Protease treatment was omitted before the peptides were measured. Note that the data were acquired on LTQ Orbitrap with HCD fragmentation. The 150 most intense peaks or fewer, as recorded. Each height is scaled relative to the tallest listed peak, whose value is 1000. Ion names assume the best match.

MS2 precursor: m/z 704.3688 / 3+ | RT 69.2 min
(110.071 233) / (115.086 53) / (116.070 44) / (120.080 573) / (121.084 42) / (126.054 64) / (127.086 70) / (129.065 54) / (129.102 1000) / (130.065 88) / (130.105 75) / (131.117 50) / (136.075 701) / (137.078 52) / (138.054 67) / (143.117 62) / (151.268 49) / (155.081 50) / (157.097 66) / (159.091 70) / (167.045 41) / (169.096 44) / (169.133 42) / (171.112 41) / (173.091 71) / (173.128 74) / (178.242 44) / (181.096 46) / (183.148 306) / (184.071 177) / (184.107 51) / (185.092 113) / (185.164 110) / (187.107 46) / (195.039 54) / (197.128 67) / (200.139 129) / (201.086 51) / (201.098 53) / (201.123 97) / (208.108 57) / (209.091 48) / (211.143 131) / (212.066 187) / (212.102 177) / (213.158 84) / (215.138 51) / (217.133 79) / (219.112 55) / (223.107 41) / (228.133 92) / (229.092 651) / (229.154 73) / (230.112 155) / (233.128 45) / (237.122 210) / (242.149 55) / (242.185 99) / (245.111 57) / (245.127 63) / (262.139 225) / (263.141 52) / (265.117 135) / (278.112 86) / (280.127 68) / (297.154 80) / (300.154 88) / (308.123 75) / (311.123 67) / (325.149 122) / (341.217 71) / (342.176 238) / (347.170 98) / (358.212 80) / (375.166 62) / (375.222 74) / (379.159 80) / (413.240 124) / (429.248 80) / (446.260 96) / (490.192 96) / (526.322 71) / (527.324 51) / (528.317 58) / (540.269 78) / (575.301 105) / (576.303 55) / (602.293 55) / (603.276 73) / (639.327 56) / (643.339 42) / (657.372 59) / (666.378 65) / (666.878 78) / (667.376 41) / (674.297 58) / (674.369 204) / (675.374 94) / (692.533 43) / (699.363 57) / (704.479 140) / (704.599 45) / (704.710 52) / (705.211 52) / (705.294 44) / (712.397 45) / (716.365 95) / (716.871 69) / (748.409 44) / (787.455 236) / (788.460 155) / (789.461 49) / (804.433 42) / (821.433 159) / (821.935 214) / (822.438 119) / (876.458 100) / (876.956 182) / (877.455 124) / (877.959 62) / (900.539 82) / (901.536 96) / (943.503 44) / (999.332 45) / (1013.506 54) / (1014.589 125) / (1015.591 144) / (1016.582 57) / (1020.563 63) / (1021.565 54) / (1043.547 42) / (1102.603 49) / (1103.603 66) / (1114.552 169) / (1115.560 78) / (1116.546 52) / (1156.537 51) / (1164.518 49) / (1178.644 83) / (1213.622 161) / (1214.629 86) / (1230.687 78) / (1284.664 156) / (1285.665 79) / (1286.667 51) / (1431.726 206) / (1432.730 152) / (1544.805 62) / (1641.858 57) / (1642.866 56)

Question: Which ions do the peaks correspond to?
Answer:
- 311.123: y2+
- 540.269: y4+
- 639.327: y5+
- 1013.506: y8+
- 1114.552: y9+
- 1213.622: y10+
- 1284.664: y11+
- 1431.726: y12+
- 716.365: y12++
- 1544.805: y13+
- 1641.858: y14+
- 821.433: y14++
- 229.092: b2+
- 342.176: b3+
- 876.458: y15-H2O++
- 876.956: y15-NH3++
- 212.066: b2-NH3+
- 325.149: b3-NH3+
- 201.098: a2+
- 358.212: int PIF
- 429.248: int PIFA
- 528.317: int PIFAV
- 120.080: imm(F)
- 136.075: imm(Y)
- 121.084: imm(F) isotope
- 137.078: imm(Y) isotope
- 716.871: y12++ isotope
- 821.935: y14++ isotope
- 822.438: y14++ 2nd isotope
- 877.455: y15-NH3++ isotope
- 877.959: y15-NH3++ 2nd isotope
- 1115.560: y9+ isotope
- 1214.629: y10+ isotope
- 1285.665: y11+ isotope
- 1286.667: y11+ 2nd isotope
- 1432.730: y12+ isotope
- 1642.866: y14+ isotope

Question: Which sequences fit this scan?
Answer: NNIQPIFAVTSRMVKTYE (confident)

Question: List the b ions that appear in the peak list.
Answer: b2 and b3.